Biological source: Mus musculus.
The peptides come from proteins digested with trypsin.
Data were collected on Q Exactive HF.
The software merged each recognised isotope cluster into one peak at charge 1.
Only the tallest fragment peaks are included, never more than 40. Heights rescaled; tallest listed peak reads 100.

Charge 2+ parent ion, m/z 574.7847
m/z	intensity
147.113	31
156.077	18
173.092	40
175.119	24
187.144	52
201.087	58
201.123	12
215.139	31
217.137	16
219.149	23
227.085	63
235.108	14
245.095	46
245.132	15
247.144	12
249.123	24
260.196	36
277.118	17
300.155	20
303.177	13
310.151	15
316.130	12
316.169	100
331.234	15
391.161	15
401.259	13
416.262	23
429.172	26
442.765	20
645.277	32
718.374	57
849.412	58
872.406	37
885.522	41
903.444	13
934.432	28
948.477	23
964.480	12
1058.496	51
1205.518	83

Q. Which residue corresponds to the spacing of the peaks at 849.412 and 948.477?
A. Gap 99.065: valine (V), residue mass 99.068.

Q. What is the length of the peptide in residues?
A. A total of 10 residues.

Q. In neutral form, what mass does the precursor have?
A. 1147.555 Da = 2 × (m/z − 1.00728).

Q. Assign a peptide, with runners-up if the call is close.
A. AEVMSLQNEK - 99%

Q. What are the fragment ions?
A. 147.113: y1, 718.374: y6, 849.412: y7, 948.477: y8, 201.087: b2, 300.155: b3, 173.092: a2

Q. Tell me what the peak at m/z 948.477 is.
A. The ion observed at m/z 948.477 is y8. It represents the last 8 residues (VMSLQNEK), charge 1+.

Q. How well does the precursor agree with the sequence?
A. The computed m/z is 574.7844; the error is therefore +0.5 ppm.

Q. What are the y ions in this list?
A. y1, y6, y7 and y8.

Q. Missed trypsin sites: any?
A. No missed cleavages.